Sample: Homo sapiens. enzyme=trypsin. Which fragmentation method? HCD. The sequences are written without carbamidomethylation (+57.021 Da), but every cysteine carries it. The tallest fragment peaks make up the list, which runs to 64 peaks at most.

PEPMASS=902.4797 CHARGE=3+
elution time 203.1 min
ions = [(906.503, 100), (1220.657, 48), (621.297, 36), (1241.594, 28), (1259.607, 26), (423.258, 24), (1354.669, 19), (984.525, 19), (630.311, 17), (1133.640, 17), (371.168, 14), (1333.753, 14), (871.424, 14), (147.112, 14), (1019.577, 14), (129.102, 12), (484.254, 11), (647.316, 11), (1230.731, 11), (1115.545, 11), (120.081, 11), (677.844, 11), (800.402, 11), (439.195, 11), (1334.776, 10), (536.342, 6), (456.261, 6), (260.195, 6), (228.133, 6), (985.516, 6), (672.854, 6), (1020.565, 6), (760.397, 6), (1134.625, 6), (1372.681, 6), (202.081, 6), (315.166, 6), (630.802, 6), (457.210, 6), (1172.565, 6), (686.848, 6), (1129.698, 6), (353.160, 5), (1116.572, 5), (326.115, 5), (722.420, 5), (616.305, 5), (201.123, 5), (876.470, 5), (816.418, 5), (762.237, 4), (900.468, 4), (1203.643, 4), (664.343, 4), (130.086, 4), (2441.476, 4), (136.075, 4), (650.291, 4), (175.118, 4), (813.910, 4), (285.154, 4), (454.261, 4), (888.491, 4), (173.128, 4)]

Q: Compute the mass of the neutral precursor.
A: 2704.417 Da = 3 × (m/z − 1.00728).

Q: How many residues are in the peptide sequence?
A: A total of 24 residues.

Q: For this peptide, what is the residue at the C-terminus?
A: Lysine (K)

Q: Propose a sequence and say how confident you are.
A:
1) TN(deam)GYLIHALMGSIISNLPSWIYLK | 99%

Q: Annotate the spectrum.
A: 147.11: y1, 260.20: y2, 423.26: y3, 536.34: y4, 722.42: y5, 906.50: y7, 1019.58: y8, 1133.64: y9, 1220.66: y10, 1333.75: y11, 800.40: b7, 871.42: b8, 984.53: b9, 1115.55: b10, 1172.57: b11, 1259.61: b12, 630.31: b12++, 1372.68: b13, 686.85: b13++, 900.47: b17++, 129.10: y1-H2O, 130.09: y1-NH3, 888.49: y7-H2O, 1203.64: y10-NH3, 484.25: b9-NH3++, 1241.59: b12-H2O, 621.30: b12-H2O++, 1354.67: b13-H2O, 677.84: b13-H2O++, 173.13: int. SI-CO, 201.12: int. SI, 202.08: int. SN, 228.13: int. NL, 315.17: int. ISN, 353.16: int. PSW-H2O, 371.17: int. PSW, 647.32: int. PSWIY, 760.40: int. PSWIYL, 136.08: Y immonium

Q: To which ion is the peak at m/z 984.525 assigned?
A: mz=984.525; ion=b9; description=the first 9 residues (TNGYLIHAL), charge 1+

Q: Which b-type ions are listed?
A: b7, b8, b9, b10, b11, b12, b13 and b17.

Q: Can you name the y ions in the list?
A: y1, y2, y3, y4, y5, y7, y8, y9, y10 and y11.